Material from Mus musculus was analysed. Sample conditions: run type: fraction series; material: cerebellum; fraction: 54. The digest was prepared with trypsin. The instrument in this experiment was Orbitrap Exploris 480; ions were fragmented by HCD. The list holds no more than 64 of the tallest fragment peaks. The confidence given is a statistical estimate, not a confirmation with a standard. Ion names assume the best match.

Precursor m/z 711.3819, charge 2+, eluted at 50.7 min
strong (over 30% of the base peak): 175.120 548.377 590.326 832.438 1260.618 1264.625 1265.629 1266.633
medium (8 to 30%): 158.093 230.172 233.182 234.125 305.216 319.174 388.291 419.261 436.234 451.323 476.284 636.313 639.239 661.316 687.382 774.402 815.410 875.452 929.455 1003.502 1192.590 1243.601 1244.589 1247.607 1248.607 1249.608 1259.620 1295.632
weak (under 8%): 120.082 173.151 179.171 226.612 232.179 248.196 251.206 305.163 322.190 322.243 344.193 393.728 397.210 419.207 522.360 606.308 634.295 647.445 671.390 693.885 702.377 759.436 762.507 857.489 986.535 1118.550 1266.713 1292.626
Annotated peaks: imm. F (120.082), y1-NH3 (158.093), y1 (175.120), y2-NH3 (305.163), cleaved tag (305.216), y2 (322.190), PVAE internal (397.210), y3-NH3 (419.207), b1 (419.261), y3 (436.234), b2 (476.284), b3 (590.326), y5 (636.313), b4 (687.382), parent-H2O 2+ (702.377), y7-NH3 (815.410), y7 (832.438), b6 (857.489), y8-NH3 (929.455), b7 (986.535), y9 (1003.502)
Proposed peptides:
  [+304.2071]-NGNPVAENFR [near certain, 99%]
Modifications: a TMTpro tag on the N-terminus | Calculated mass: 1420.7384 Da | Error: +7.6 ppm | Explained intensity: 31% | Backbone bonds with an ion: 9 of 9 | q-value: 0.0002 | Protein: Prostaglandin reductase 2 (Ptgr2, Q8VDQ1) | Neutral mass: 1420.749 Da | Order not shown by the fragments: none